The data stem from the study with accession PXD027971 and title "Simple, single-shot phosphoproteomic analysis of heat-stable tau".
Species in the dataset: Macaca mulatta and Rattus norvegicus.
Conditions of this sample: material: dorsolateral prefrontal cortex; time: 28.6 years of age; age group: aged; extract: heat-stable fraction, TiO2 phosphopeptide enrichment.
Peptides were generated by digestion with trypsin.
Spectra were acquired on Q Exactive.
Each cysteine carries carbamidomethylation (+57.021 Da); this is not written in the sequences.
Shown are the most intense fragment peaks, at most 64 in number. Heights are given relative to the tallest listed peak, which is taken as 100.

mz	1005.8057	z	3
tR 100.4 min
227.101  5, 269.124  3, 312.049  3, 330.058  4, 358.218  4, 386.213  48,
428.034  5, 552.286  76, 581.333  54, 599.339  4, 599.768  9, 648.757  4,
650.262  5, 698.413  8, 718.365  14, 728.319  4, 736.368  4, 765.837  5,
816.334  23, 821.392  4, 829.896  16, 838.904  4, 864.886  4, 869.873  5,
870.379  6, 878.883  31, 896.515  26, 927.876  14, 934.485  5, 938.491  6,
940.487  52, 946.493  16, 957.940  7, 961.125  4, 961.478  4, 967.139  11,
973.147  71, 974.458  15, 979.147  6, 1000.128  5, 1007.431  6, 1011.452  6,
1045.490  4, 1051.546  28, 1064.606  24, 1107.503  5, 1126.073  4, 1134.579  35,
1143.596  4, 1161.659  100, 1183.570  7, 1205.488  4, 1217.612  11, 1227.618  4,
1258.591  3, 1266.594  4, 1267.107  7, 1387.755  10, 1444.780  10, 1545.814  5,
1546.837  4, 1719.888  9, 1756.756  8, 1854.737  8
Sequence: SAARPS(ph)PS(ph)PERSSTGPEPPAPTPLLAER
ID confidence: 90%
Calculated monoisotopic mass: 3014.3900 Da | Precursor mass error: +1.7 ppm | Explained intensity: 72% | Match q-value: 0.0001 | Order taken from the database: S1-R4, P5-S6, P7-S8, P9-E10, P16-E17, P19-A20, P21-T22, P23-R28
Labelled peaks:
227.101 → internal-PE
358.218 → a4+
386.213 → b4+
552.286 → b6-H3PO4+
581.333 → y11++
599.768 → b11-H3PO4++
648.757 → b11++
650.262 → b6+
698.413 → y6+
765.837 → b15-H3PO4++
816.334 → b8-H3PO4+
878.883 → b17-H3PO4++
896.515 → y8+
927.876 → b17++
938.491 → y18++
973.147 → parent-H3PO4+++
1000.128 → parent-NH3+++
1011.452 → b20-H3PO4++
1051.546 → y20++
1064.606 → y10+
1134.579 → y22-H3PO4++
1161.659 → y11+
1183.570 → y22++
1266.594 → y24-H3PO4++
1267.107 → y24-H3PO4++ iso1
1387.755 → y13+
1444.780 → y14+
1545.814 → y15+
1719.888 → y17+
1756.756 → b17-H3PO4+
1854.737 → b17+